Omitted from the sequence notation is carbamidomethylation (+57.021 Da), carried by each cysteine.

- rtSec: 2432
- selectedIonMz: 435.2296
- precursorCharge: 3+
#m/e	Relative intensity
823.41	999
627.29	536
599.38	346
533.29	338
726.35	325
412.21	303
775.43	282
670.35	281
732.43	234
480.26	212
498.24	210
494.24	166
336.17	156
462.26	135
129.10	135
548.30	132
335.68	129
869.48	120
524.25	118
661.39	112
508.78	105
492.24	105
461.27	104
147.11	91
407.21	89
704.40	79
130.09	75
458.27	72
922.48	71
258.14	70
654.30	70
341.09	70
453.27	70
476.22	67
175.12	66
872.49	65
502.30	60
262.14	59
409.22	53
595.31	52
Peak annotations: 823.41: y7 | 627.29: y5 | 726.35: y6 | 412.21: y7++ | 498.24: y4 | 922.48: y8 | 175.12: y1
Leading candidate: GPQVVPVEGHER
Probability: 99%
Mods: none | Formula: C56H90N18O18 | Monoisotopic mass: 1302.6680 Da | Intensity explained: 37% | Cleavages seen: 6 of 11 | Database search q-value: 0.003 | Protein: Tenascin-X (TNXB, P22105) | Neutral mass: 1302.667 Da

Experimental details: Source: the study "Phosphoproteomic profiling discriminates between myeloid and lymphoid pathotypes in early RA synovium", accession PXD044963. Organism of origin: Homo sapiens. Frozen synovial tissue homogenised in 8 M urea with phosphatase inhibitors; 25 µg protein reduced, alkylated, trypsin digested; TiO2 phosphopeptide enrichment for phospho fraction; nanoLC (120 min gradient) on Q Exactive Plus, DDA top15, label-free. Sample conditions: material: synovial tissue biopsy; clinical group: rheumatoid arthritis, myeloid pathotype; treatment: none (treatment-naive); extract: total proteome. Proteolytic enzyme: trypsin.